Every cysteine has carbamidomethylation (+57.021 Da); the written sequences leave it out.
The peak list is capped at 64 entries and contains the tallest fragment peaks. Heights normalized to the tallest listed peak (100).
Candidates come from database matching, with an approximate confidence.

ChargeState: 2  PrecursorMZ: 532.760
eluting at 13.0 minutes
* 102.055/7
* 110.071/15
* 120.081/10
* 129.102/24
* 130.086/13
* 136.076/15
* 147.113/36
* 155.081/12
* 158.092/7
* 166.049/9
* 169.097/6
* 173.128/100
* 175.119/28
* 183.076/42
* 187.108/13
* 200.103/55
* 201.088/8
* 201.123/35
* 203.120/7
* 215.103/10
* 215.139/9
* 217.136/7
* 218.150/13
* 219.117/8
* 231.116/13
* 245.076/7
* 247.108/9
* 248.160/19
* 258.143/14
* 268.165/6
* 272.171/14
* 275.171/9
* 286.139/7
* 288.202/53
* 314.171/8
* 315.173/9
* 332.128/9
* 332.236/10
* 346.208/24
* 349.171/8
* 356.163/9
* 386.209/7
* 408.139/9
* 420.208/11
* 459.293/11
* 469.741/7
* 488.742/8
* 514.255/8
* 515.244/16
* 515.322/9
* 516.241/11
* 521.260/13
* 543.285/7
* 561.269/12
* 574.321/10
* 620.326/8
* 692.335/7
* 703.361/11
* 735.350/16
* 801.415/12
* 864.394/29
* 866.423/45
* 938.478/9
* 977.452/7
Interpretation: SLEDVTASDK, 99%
Modifications: none
Calculated monoisotopic mass: 1063.5033 Da
Matched intensity: 30%
Backbone bonds with an ion: 7 of 9
Protein: Maternal embryonic leucine zipper kinase (MELK, Q14680)
Precursor neutral mass: 1063.505 Da
Fragment assignments: 102.055 E immonium; 129.102 y1-18; 130.086 y1-17; 147.113 y1; 173.128 a2; 201.123 b2; 349.171 y3; 420.208 y4; 521.260 y5; 620.326 y6; 735.350 y7; 864.394 y8

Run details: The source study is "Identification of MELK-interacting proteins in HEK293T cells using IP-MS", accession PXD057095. The sample is from Homo sapiens. Sample details: strain: HEK293T; material: cell lysate; extract: anti-FLAG immunoprecipitate, 3×FLAG peptide eluate; time: 48 h after transfection. Protease for the digest: trypsin. Spectra were acquired by HCD fragmentation; the instrument was Q Exactive HF.